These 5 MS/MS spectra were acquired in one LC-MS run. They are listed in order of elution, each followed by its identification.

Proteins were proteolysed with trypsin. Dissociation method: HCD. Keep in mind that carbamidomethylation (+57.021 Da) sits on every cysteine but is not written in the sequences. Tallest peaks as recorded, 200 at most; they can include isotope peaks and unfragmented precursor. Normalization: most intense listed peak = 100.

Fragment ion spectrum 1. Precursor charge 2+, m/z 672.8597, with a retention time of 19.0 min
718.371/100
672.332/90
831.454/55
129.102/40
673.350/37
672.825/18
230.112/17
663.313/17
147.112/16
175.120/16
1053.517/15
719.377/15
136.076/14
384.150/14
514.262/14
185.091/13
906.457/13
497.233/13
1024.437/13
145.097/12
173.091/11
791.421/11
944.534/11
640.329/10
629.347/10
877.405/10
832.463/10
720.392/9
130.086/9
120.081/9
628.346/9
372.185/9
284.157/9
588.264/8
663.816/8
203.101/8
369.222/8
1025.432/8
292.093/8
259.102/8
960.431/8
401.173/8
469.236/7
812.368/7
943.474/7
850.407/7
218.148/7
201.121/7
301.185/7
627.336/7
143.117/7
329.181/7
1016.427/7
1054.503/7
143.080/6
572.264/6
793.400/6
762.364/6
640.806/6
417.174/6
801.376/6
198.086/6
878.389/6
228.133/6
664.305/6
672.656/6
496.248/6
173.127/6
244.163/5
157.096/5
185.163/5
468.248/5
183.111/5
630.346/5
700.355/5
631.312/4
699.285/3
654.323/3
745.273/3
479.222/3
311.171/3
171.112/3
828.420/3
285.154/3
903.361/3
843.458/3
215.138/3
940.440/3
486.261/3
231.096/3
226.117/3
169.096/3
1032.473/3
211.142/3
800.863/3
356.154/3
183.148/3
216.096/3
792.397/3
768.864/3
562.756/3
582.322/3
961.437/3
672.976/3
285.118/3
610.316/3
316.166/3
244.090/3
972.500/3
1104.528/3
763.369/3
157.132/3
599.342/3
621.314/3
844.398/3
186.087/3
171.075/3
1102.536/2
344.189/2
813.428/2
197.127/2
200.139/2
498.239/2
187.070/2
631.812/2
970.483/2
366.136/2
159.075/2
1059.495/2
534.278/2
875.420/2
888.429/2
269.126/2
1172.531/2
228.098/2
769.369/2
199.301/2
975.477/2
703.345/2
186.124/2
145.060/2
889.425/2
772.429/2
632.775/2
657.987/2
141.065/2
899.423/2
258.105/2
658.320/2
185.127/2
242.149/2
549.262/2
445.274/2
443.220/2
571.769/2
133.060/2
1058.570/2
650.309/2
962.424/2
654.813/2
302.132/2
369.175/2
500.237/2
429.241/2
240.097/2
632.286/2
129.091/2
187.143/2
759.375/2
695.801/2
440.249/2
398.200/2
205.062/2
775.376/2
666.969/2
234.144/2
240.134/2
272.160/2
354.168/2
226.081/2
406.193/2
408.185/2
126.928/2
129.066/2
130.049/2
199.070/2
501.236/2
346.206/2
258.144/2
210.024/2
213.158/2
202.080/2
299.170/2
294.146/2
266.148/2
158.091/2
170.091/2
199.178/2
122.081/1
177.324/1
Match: ASQNIIPSSTGAAK
Probability correct: 85%
Precursor error: +0.3 ppm
Backbone bonds with an ion: 10 of 13
Annotation: 129.102 y1-H2O+; 130.086 y1-NH3+; 141.065 b2-H2O+; 147.112 y1+; 159.075 b2+; 200.139 y2-H2O+; 201.121 y2-NH3+; 218.148 y2+; 230.112 int TGA; 269.126 b3-H2O+; 272.160 y3-NH3+; 329.181 y4-NH3+; 346.206 y4+; 384.150 b4-NH3+; 401.173 b4+; 429.241 y5-H2O+; 443.220 int SQNI; 486.261 a5+; 496.248 b5-H2O+; 497.233 b5-NH3+; 498.239 b5-NH3+ isotope; 514.262 b5+; 534.278 y6+; 610.316 b6-NH3+; 621.314 y7+; 627.336 b6+; 700.355 y8-H2O+; 718.371 y8+; 719.377 y8+ isotope; 813.428 y9-H2O+; 831.454 y9+; 832.463 y9+ isotope; 944.534 y10+; 1058.570 y11+

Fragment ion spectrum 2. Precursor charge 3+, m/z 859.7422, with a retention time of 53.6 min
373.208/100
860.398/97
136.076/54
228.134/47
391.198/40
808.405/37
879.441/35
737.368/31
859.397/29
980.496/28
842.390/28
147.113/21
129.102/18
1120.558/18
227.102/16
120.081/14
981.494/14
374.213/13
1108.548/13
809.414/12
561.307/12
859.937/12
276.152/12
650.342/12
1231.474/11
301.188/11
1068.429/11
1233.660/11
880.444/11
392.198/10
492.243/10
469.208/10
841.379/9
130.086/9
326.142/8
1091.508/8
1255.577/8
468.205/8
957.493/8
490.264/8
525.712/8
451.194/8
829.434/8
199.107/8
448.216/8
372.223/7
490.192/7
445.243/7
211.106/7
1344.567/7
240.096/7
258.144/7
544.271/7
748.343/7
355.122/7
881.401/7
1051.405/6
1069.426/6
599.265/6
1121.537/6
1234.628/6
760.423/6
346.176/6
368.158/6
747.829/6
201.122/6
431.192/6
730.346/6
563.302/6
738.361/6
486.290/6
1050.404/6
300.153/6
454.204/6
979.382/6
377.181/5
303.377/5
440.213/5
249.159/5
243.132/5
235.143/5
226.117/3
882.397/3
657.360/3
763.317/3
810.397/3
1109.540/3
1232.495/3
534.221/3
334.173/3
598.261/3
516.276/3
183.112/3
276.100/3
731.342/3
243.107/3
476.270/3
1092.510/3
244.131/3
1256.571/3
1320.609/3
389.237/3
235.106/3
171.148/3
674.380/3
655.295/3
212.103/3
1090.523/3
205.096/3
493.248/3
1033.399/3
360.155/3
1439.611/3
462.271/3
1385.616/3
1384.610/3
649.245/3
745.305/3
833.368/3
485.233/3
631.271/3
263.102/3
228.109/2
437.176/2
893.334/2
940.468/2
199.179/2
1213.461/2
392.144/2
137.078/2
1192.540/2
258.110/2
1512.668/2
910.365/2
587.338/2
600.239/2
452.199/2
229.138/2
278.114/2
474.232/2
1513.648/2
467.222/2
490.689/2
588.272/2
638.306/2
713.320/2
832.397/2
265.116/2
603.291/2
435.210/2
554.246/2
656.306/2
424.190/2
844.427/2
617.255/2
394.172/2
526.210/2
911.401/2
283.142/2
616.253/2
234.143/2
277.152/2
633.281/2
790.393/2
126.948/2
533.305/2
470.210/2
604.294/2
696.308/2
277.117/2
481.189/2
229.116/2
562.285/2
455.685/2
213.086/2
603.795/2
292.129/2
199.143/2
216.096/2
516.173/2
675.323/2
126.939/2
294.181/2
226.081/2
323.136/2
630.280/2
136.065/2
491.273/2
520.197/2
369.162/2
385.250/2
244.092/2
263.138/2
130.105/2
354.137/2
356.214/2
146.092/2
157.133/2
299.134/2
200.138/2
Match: LNYVALDFEQEM[+15.9949]QTAASSSSLEK
Probability correct: 90%
Precursor error: +3.7 ppm
Backbone bonds with an ion: 19 of 22
Annotation: 120.081 immonium F; 129.102 y1-H2O+; 130.086 y1-NH3+; 130.105 y1-H2O+ isotope; 136.076 immonium Y; 137.078 immonium Y isotope; 147.113 y1+; 183.112 int SL-H2O; 200.138 a2+; 201.122 int SL; 211.106 b2-NH3+; 226.117 int TAA-H2O; 228.134 b2+; 229.116 int LD; 229.138 b2+ isotope; 235.106 int DF-CO; 235.143 int YV-CO; 240.096 int EQ-H2O; 243.132 int LE; 244.131 int TAA; 258.110 int EQ; 258.144 y2-H2O+; 263.102 int DF; 263.138 int YV; 276.100 int M[+15.9949]Q; 276.152 y2+; 277.117 int FE; 277.152 y2+ isotope; 278.114 int NY; 300.153 int ALD; 334.173 int YVA; 377.181 int NYV; 389.237 y3+; 391.198 b3+; 392.144 int DFE; 392.198 b3+ isotope; 448.216 int NYVA; 462.271 a4+; 476.270 y4+; 490.264 b4+; 533.305 a5+; 534.221 int FEQE; 544.271 b5-NH3+; 561.307 b5+; 563.302 y5+; 650.342 y6+; 657.360 b6-NH3+; 674.380 b6+; 737.368 y7+; 790.393 y8-H2O+; 808.405 y8+; 809.414 y8+ isotope; 879.441 y9+; 880.444 y9+ isotope; 980.496 y10+; 981.494 y10+ isotope; 1090.523 y11-H2O+; 1091.508 y11-NH3+; 1092.510 y11-NH3+ isotope; 1108.548 y11+; 1255.577 y12+; 1256.571 y12+ isotope; 1384.610 y13+; 1385.616 y13+ isotope; 1512.668 y14+

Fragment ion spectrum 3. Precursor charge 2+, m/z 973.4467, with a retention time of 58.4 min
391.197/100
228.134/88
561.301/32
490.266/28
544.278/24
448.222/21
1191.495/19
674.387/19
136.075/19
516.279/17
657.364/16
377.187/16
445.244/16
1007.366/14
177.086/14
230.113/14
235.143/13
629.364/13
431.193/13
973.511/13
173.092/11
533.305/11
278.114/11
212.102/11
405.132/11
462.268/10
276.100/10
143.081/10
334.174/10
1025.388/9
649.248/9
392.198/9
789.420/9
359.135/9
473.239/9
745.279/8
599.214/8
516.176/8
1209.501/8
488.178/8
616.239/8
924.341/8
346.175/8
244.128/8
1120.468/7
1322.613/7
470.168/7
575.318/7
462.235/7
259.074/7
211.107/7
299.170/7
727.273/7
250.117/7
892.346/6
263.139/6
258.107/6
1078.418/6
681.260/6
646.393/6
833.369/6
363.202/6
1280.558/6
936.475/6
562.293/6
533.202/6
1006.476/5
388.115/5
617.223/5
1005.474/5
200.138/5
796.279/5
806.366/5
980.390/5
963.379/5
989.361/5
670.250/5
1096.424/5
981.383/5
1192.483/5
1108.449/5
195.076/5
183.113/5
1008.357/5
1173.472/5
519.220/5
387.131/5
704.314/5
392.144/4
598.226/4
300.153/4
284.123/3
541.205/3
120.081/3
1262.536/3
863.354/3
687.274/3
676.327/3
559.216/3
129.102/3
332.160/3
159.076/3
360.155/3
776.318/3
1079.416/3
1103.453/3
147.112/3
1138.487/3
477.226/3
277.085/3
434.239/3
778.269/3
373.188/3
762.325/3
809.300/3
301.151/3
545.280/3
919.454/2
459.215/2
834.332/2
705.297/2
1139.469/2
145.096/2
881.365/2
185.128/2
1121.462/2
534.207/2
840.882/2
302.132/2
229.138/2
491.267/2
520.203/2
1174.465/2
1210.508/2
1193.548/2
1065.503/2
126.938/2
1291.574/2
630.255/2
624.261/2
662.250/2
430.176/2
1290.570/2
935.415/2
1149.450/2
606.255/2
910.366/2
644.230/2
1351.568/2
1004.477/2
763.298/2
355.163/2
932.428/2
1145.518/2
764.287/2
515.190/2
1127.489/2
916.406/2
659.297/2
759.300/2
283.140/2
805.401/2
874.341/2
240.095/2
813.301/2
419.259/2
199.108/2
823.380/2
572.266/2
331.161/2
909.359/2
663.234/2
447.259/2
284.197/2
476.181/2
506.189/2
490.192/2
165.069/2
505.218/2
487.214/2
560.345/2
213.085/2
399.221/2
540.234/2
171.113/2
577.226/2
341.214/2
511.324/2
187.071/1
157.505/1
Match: LNYVALDFEQEM[+15.9949]QTAAS
Probability correct: 98%
Precursor error: +0.7 ppm
Backbone bonds with an ion: 11 of 16
Annotation: 120.081 immonium F; 136.075 immonium Y; 143.081 int AA; 145.096 int TA-CO; 159.076 y2-H2O+; 171.113 int VA; 173.092 int TA; 177.086 y2+; 185.128 int AL; 200.138 a2+; 211.107 b2-NH3+; 228.134 b2+; 229.138 b2+ isotope; 230.113 y3-H2O+; 235.143 int YV-CO; 240.095 int EQ-H2O; 244.128 int TAA; 250.117 int NY-CO; 258.107 int EQ; 259.074 int EM[+15.9949]-H2O; 263.139 int YV; 276.100 int M[+15.9949]Q; 277.085 int EM[+15.9949]; 278.114 int NY; 283.140 int QTA-H2O; 284.197 int VAL; 300.153 int ALD; 301.151 int QTA; 331.161 y4-H2O+; 334.174 int YVA; 363.202 a3+; 373.188 b3-H2O+; 391.197 b3+; 392.144 int DFE; 392.198 b3+ isotope; 399.221 int VALD; 447.259 int YVAL; 459.215 y5-H2O+; 462.268 a4+; 473.239 b4-NH3+; 477.226 y5+; 490.266 b4+; 491.267 b4+ isotope; 506.189 int EM[+15.9949]QT; 520.203 int DFEQ; 533.202 int QEM[+15.9949]Q; 533.305 a5+; 534.207 int QEM[+15.9949]Q isotope; 544.278 b5-NH3+; 545.280 b5-NH3+ isotope; 561.301 b5+; 606.255 y6-H2O+; 624.261 y6+; 646.393 a6+; 657.364 b6-NH3+; 674.387 b6+; 789.420 b7+; 863.354 y8-H2O+; 881.365 y8+; 919.454 b8-NH3+; 936.475 b8+; 1139.469 y10-H2O+; 1322.613 b11+

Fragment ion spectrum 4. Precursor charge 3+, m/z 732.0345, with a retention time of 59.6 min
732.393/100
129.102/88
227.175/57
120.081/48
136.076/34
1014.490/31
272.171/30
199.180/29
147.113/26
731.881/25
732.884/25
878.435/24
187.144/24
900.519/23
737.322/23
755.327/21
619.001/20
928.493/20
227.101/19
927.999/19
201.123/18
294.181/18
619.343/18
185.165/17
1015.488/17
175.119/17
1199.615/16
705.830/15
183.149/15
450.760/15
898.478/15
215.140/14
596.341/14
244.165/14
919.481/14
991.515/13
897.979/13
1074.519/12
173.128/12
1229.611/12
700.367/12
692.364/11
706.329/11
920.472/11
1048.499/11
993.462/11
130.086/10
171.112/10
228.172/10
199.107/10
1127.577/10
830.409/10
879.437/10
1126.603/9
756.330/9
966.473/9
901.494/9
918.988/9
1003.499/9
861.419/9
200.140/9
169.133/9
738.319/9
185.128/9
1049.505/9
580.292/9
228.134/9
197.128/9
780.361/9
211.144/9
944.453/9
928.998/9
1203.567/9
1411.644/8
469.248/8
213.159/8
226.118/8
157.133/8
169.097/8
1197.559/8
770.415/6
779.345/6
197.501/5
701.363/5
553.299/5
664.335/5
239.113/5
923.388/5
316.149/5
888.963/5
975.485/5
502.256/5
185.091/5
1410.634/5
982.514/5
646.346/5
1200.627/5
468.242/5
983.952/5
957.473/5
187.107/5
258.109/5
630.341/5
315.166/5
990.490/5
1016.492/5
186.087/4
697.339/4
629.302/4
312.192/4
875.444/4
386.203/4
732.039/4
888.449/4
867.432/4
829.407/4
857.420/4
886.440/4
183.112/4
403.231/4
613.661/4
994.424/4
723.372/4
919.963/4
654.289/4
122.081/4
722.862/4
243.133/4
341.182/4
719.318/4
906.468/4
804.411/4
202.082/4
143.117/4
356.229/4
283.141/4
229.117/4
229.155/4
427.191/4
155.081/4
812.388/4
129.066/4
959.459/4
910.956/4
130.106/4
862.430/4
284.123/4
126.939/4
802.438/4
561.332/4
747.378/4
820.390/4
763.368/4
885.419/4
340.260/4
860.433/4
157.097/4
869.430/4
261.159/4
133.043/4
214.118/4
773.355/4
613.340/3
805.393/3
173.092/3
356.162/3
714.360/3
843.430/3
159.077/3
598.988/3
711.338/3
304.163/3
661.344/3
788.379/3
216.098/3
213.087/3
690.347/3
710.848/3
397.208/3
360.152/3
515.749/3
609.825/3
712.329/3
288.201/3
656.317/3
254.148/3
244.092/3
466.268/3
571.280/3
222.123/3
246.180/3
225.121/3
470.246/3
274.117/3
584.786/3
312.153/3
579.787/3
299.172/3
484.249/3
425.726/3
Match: THTQDATPITLGQEFSGYVK via the M+1 peak
Probability correct: 99%
Backbone bonds with an ion: 12 of 19
Annotation: 120.081 immonium F; 129.102 y1-H2O+; 130.086 y1-NH3+; 130.106 y1-H2O+ isotope; 136.076 immonium Y; 147.113 y1+; 225.121 y4-NH3++; 228.172 y2-H2O+; 229.155 y2-NH3+; 239.113 b2+; 246.180 y2+; 294.181 int TPI-H2O; 299.172 int LGQ; 312.192 int TPI; 466.268 y4+; 553.299 y5+; 654.289 b6+; 700.367 y6+; 737.322 b7-H2O+; 738.319 b7-H2O+ isotope; 747.378 b14++; 755.327 b7+; 756.330 b7+ isotope; 770.415 y14++; 812.388 y7-NH3+; 829.407 y7+; 830.409 y7+ isotope; 957.473 y8+; 1014.490 y9+; 1015.488 y9+ isotope; 1016.492 y9+ 2nd isotope; 1048.499 b10-H2O+; 1049.505 b10-H2O+ isotope; 1127.577 y10+

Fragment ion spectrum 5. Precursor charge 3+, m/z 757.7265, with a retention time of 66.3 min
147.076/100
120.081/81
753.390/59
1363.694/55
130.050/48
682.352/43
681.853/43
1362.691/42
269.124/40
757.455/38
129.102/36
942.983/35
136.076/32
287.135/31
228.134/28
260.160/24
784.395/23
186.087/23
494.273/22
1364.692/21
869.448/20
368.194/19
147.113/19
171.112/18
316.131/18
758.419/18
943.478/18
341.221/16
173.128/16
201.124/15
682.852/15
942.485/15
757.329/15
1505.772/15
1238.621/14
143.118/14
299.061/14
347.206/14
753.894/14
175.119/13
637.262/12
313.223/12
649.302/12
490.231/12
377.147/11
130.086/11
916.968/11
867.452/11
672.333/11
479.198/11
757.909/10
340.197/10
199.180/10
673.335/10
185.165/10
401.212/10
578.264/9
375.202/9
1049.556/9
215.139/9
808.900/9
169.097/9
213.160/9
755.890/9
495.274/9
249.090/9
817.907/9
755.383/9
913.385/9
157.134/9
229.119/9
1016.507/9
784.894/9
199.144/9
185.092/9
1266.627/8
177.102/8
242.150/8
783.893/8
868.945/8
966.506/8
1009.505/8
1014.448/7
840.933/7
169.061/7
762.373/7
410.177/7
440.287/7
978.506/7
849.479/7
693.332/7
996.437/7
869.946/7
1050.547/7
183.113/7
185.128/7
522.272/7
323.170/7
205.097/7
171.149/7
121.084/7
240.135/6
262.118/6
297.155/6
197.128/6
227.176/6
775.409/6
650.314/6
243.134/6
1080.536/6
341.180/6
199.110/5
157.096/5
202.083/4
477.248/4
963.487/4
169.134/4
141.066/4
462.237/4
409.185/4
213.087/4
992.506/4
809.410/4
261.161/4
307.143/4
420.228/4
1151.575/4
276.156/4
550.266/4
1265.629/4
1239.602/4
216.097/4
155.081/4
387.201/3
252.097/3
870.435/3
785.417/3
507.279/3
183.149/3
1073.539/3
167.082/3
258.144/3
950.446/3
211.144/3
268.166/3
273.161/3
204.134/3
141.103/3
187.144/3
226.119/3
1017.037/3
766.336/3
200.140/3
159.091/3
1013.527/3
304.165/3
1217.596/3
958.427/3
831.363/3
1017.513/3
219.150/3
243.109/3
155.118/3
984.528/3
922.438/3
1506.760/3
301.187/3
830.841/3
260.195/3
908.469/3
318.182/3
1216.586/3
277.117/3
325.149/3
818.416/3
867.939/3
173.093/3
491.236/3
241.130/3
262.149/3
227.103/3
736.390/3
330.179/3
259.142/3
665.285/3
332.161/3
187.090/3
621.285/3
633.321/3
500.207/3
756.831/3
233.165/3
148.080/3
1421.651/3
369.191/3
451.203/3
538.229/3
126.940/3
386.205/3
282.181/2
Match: ANTVFGLGFPSEAELNKFAEK via the M+2 peak
Probability correct: 99%
Backbone bonds with an ion: 12 of 20
Protein match: Homer protein-like 2 (Homer2, A0A2B4RMM7)
Species: Stylophora pistillata
Annotation: 120.081 immonium F; 121.084 immonium F isotope; 129.102 y1-H2O+; 130.086 y1-NH3+; 147.113 y1+; 169.061 b2-NH3+; 186.087 b2+; 187.090 b2+ isotope; 228.134 int GLG; 258.144 y2-H2O+; 259.142 a3+; 269.124 b3-H2O+; 276.156 y2+; 287.135 b3+; 304.165 int VFG; 318.182 int FGL; 332.161 int FPS; 347.206 int KFA; 368.194 b4-H2O+; 375.202 int FGLG; 386.205 b4+; 462.237 int NTVF; 633.321 y11++; 681.853 y12++; 682.352 y12++ isotope; 682.852 y12++ 2nd isotope; 755.383 y13++; 755.890 y13++ isotope; 783.893 y14++; 784.395 y14++ isotope; 784.894 y14++ 2nd isotope; 849.479 y7+; 868.945 y16++; 869.448 y16++ isotope; 869.946 y16++ 2nd isotope; 942.485 y17++; 942.983 y17++ isotope; 943.478 y17++ 2nd isotope; 1049.556 y9+; 1073.539 b11-H2O+; 1265.629 y11+; 1266.627 y11+ isotope; 1362.691 y12+; 1363.694 y12+ isotope; 1364.692 y12+ 2nd isotope